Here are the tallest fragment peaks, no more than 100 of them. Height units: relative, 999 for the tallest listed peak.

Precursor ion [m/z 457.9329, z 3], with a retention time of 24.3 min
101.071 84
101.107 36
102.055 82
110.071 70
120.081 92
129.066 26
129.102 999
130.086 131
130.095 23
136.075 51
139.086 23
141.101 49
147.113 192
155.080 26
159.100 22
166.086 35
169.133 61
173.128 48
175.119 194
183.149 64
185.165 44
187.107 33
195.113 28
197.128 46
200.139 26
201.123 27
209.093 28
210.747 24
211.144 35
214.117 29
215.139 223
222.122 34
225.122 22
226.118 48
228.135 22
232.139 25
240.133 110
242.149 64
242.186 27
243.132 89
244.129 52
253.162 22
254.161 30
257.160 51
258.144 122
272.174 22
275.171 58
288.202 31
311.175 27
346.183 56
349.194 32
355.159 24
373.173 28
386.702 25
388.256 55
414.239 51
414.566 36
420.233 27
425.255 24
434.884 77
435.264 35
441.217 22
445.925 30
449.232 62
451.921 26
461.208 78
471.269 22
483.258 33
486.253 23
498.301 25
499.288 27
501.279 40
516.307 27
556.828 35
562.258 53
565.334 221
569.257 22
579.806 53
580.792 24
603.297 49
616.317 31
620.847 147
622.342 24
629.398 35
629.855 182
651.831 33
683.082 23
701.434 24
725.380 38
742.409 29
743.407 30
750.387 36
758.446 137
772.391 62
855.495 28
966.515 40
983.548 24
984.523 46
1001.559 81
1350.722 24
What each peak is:
147.113 y1 +K
275.171 y2 +Q
388.256 y3 +I
516.307 y4 +Q
629.398 y5 +L
758.446 y6 +E
1001.559 y8 +DK
501.279 y8(2+)
565.334 y9(2+) +K
629.855 y10(2+) +E
243.132 b2 +IE
486.253 b4 +KD
743.407 b6 +KE
984.523 b8 +LQ
129.102 y1-H2O
130.086 y1-NH3
257.160 y2-H2O
258.144 y2-NH3
498.301 y4-H2O
499.288 y4-NH3
435.264 y7-NH3(2+)
983.548 y8-H2O
556.828 y9-NH3(2+)
620.847 y10-H2O(2+)
225.122 b2-H2O
725.380 b6-H2O
420.233 b7-NH3(2+)
966.515 b8-H2O
215.139 a2
451.921 precursor-H2O(3+)
355.159 internal-EKD-H2O
373.173 internal-EKD
101.071 imm(Q)
101.107 imm(K)
102.055 imm(E)
Candidates, best first:
#1 IEKDKELQIQK (99%)
Mods: none | Mass error: -0.0 ppm | Cleavages seen: 10 of 10 | From protein: S1 motif domain-containing protein (AXG93_4080s1040, A0A176VUZ3) | Position in protein: 128-138 | Protein's organism: Marchantia polymorpha | Precursor neutral mass: 1370.777 Da | Residues the ladder does not order: none

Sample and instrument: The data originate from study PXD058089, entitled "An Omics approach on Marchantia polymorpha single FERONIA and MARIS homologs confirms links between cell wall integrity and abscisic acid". The sample originates from Marchantia polymorpha. The sample: run type: fraction series; material: thallus with rhizoids; pooled conditions: Tak-1, Tak-2, Mpfer-1, Mpmri-1; extract: strong cation exchange fractionation; fraction: SCX fraction 8. Digest: trypsin. MS instrument: Q Exactive Plus | fragmentation: HCD.